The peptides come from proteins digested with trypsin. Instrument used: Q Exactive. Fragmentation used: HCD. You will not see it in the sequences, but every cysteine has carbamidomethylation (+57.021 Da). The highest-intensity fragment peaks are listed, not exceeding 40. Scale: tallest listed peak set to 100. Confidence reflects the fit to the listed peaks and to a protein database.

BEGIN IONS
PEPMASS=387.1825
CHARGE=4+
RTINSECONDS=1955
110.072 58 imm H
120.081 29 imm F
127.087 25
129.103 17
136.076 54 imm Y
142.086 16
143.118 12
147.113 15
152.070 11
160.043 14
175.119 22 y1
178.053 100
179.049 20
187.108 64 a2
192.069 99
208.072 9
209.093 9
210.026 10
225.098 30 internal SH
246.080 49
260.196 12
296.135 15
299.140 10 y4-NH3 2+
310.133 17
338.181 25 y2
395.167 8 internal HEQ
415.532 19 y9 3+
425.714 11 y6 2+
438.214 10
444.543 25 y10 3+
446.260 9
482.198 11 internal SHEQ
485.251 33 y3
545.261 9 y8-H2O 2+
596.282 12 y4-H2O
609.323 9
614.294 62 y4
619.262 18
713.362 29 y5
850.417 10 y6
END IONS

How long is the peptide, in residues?
12 residues in total.

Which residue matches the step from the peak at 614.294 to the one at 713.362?
Gap of 99.068 observed, consistent with residue mass 99.068 for valine (V).

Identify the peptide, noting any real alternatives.
DVSHEQHVEFYR
Estimated probability: 99%
Not ruled out: none close

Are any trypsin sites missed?
None.

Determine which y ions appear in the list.
y1, y2, y3, y4, y5, y6, y9 and y10.

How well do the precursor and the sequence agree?
Error +0.1 ppm vs. calculated m/z 387.1825.

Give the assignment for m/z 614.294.
Peak m/z 614.294 -> y4: the last 4 residues (EFYR), charge 1+.